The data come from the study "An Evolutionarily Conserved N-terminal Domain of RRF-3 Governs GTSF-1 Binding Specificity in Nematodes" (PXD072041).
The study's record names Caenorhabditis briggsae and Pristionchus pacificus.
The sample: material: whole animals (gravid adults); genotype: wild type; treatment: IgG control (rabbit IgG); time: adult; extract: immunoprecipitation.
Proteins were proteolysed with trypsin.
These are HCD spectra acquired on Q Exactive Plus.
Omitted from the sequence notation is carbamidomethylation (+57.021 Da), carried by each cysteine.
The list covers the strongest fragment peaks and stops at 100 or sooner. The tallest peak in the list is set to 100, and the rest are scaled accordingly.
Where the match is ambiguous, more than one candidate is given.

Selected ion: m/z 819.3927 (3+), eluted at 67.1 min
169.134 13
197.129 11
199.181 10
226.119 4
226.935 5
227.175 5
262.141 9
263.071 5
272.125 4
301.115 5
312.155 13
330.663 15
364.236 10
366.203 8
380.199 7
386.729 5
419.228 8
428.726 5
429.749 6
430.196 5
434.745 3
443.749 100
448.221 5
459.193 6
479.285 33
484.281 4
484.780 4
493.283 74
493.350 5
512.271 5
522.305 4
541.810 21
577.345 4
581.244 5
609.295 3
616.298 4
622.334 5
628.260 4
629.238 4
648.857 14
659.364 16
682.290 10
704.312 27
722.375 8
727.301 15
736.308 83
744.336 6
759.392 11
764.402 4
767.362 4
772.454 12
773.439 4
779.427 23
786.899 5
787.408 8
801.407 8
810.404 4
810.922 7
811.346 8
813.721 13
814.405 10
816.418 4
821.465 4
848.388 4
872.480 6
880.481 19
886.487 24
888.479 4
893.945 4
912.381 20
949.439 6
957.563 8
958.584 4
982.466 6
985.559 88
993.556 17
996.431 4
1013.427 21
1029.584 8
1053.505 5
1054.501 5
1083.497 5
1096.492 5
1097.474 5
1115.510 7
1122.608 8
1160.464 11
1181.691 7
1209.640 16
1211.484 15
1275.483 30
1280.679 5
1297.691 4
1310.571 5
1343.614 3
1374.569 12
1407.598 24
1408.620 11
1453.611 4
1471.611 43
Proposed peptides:
1. LLHSAHINVPVDM[Oxidation]TTEM[Oxidation]SWDK	confident
Mods: oxidation on M13 and oxidation on M17 | Elemental formula: C106H166N28O35S2 | Mass error: +2.1 ppm | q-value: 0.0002 | Source protein: Uncharacterized protein (WBGene00111438, A0A454XUG5) | Protein's organism: Pristionchus pacificus | Measured neutral mass: 2455.156 Da | Order not shown by the fragments: S4-A5, T15-E16, M17-S18, D20-K21
Peak annotations:
262.141 y2
448.221 y3
682.290 y5
912.381 y7
1013.427 y8
1160.464 y9
1275.483 y10
1374.569 y11
1471.611 y12
736.308 y12²⁺
1115.510 y19²⁺
227.175 b2
364.236 b3
522.305 b5
659.364 b6
772.454 b7
386.729 b7²⁺
886.487 b8
443.749 b8²⁺
985.559 b9
493.283 b9²⁺
541.810 b10²⁺
1181.691 b11
648.857 b12²⁺
722.375 b13²⁺
1211.484 y10-CH4SO
629.238 y10-H2O²⁺
1453.611 y12-H2O
704.312 y12-CH4SO²⁺
727.301 y12-H2O²⁺
1083.497 y19-CH4SO²⁺
434.745 b8-H2O²⁺
484.281 b9-H2O²⁺
199.181 a2
957.563 a9
813.721 precursor-NH3³⁺
169.134 int(VP-CO)
197.129 int(VP)
263.071 int(DM[Oxidation])
312.155 int(PVD)
459.193 int(PVDM[Oxidation])
484.780 b9-H2O²⁺ iso1